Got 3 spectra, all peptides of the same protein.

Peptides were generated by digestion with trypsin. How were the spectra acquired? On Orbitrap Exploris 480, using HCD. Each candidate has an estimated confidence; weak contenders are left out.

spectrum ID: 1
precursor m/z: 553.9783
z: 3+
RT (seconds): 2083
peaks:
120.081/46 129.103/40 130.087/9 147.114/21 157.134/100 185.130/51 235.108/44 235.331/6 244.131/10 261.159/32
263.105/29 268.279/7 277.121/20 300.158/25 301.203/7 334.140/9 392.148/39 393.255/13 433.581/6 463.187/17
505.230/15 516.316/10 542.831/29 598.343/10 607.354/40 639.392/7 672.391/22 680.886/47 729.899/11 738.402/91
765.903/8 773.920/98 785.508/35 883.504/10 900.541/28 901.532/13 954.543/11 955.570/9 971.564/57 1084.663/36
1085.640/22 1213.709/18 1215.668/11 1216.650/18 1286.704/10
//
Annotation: y1 (147.114), y2 (261.159), y5 (516.316), y7 (785.508), y7^2 (393.255), y8 (900.541), y9 (971.564), y10 (1084.663), y10^2 (542.831), y11 (1213.709), y11^2 (607.354), y12^2 (680.886), y13^2 (738.402), y14^2 (773.920), b2 (185.130), b3 (300.158), b11 (1215.668), b12 (1286.704), y1-H2O (129.103), y1-NH3 (130.087), y2-NH3 (244.131), y8-NH3 (883.504), y9-NH3 (954.543), y11-H2O^2 (598.343), y13-NH3^2 (729.899), a2 (157.134), DF-CO internal (235.108), DF internal (263.105), FE internal (277.121), ADF internal (334.140), DFE internal (392.148), ADFE internal (463.187), DFEL internal (505.230), immonium F (120.081)
Match: IADFELADLRAALNK
How sure: 99%
Next best: none close

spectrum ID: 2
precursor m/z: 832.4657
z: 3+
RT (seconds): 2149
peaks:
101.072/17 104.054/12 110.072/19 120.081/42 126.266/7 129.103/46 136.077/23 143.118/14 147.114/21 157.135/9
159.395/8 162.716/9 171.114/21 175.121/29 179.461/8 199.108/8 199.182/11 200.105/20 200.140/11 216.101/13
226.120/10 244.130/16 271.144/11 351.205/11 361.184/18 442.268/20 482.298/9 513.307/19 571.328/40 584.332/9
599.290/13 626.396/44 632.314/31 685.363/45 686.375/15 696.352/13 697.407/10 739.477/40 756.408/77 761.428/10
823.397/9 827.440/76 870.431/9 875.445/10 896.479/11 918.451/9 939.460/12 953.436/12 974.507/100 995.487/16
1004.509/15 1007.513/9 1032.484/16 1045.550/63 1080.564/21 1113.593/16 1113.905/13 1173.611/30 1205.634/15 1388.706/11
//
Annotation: y1 (175.121), y3 (361.184), y5 (571.328), y6 (685.363), y7 (756.408), y8 (827.440), y9 (974.507), y10 (1045.550), y11 (1173.611), y13 (1388.706), b2 (244.130), b4 (442.268), b5 (513.307), b6 (626.396), b7 (739.477), b15^2 (761.428), y17-NH3^2 (870.431), b2-H2O (226.120), VA-CO internal (143.118), VA internal (171.114), PT internal (199.108), QA internal (200.105), SQ internal (216.101), immonium Q (101.072), immonium F (120.081)
Match: DKVVAIIGPTLSQQAFAANPIADR
How sure: 99%
Next best: none close

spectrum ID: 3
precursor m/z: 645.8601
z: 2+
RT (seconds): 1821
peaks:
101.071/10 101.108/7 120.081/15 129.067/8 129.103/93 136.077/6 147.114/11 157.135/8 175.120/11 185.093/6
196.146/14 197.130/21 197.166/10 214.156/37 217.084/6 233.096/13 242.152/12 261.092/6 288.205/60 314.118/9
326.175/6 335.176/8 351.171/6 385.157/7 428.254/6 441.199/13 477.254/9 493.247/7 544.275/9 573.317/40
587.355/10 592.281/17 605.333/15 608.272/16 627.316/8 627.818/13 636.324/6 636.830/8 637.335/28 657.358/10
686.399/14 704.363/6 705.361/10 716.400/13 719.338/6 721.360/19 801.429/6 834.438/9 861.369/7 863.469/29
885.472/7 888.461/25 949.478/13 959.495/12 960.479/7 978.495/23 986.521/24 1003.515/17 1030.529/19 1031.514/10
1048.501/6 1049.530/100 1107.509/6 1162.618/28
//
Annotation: y1 (175.120), y2 (288.205), y5 (587.355), y6 (716.400), y7 (863.469), y8 (978.495), y9 (1049.530), y10 (1162.618), b4 (428.254), b6 (704.363), b9 (1003.515), y8-H2O (960.479), y9-H2O (1031.514), a1 (101.108), immonium F (120.081)
Match: KIADFELADLR
How sure: 99%
Next best: none close
Probably co-isolated: QITDLLDAAGM(ox)K (2+, m/z 646.34): y1 (147.114), b2 (242.152), y3 (351.171), y5 (493.247), y6 (608.272), y7 (721.360), y9 (949.478)

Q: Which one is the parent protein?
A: Branched-chain amino acid ABC transporter substrate-binding protein (C3Y92_17535, A0A4P6HNW2, Solidesulfovibrio carbinolicus).

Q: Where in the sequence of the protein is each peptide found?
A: DKVVAIIGPTLSQQAFAANPIADR (93-116), KIADFELADLR (330-340), IADFELADLRAALNK (331-345).

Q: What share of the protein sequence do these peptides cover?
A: Of 393 residues, they cover 40 (10%).